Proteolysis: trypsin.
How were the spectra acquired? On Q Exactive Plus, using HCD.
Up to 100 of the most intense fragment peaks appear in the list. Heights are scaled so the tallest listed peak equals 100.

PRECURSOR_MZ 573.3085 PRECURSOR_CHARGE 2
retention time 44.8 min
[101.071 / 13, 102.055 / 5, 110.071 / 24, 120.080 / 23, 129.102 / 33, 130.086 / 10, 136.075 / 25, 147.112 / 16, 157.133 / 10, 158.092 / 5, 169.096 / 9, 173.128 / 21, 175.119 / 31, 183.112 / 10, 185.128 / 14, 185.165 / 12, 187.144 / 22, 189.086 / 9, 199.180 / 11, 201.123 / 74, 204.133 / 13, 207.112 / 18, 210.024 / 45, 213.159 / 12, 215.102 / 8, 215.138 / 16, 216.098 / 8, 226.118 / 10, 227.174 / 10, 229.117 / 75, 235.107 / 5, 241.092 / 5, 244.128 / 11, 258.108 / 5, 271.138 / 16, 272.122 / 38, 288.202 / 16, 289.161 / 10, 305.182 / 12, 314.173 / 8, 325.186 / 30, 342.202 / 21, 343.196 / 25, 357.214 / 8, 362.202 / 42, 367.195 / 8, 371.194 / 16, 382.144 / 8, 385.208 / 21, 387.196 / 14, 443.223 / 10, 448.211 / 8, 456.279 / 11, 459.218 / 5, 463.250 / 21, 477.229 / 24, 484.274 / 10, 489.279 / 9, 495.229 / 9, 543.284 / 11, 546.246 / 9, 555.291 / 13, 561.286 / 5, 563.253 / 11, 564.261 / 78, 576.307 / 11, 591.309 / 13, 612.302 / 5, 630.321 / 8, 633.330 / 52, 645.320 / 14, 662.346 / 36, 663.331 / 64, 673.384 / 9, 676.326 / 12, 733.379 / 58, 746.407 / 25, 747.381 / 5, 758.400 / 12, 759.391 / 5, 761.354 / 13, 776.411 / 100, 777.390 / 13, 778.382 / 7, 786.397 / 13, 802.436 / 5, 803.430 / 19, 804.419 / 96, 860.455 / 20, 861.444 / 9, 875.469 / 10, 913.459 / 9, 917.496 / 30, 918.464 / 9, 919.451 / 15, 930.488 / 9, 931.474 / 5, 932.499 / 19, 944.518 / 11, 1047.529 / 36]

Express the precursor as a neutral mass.
That works out to 1144.602 Da: (m/z − 1.00728) × 2.

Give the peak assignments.
147.112 [y1 +K], 204.133 [y2 +G], 305.182 [y3 +T], 362.202 [y4 +G], 463.250 [y5 +T], 591.309 [y6 +Q], 662.346 [y7 +A], 733.379 [y8 +A], 367.195 [y8 2+], 804.419 [y9 +A], 917.496 [y10 +I], 229.117 [b2 +DL], 342.202 [b3 +I], 484.274 [b5 +AA], 129.102 [y1-H2O], 130.086 [y1-NH3], 645.320 [y7-NH3], 786.397 [y9-H2O], 201.123 [a2], 456.279 [a5], 216.098 [internal-GTG], 271.138 [internal-AAQ], 101.071 [Imm-Q]

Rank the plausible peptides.
DLIAAAQTGTGK
Match confidence: 99%

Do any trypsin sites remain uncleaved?
None were missed.

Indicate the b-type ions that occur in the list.
b2, b3 and b5.

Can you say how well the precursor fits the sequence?
The m/z calculates to 573.3117, so the error is -5.5 ppm.